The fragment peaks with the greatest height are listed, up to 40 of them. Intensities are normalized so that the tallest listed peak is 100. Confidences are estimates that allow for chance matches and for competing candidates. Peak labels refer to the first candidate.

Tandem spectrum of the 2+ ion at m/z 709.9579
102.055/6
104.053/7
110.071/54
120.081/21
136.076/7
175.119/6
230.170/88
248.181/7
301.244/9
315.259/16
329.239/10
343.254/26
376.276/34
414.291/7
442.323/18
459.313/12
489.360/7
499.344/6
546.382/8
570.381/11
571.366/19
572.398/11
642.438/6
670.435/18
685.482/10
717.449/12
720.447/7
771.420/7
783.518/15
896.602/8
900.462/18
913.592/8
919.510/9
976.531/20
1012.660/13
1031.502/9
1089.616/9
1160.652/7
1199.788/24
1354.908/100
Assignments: 376.28 [y1 +K[+229.1629]] | 343.25 [b1 +[+229.1629]-I] | 442.32 [b2 +V] | 571.37 [b3 +E] | 670.44 [b4 +V] | 783.52 [b5 +L] | 896.60 [b6 +L] | 459.31 [y2-CH4SO] | 572.40 [y3-CH4SO] | 685.48 [y4-CH4SO] | 913.59 [y6-CH4SO] | 1012.66 [y7-CH4SO] | 315.26 [a1] | 642.44 [a4] | 102.06 [E immonium] | 104.05 [M immonium] | 230.17 [tag ion]
Top hit: [+229.1629]-IVEVLLM[+15.9949]K[+229.1629]
Certainty: firm
Also possible: none
Mass error: +2.0 ppm | Intensity explained: 46% | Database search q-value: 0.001 | Residues whose order the peaks leave open: none

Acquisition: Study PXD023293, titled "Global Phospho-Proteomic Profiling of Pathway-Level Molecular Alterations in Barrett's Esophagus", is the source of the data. The sample originates from Homo sapiens. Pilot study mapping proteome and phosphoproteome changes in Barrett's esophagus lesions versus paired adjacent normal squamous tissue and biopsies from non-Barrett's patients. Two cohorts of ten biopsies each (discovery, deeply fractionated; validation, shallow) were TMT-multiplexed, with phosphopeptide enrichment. Recorded for this sample: material: esophageal biopsy; multiplexed: Barrett's esophagus, paired adjacent normal and non-Barrett's control biopsies. The sample was digested using trypsin. Tandem mass spectra were obtained on Q Exactive HF-X. Note that fragments of known charge are reported as if singly charged.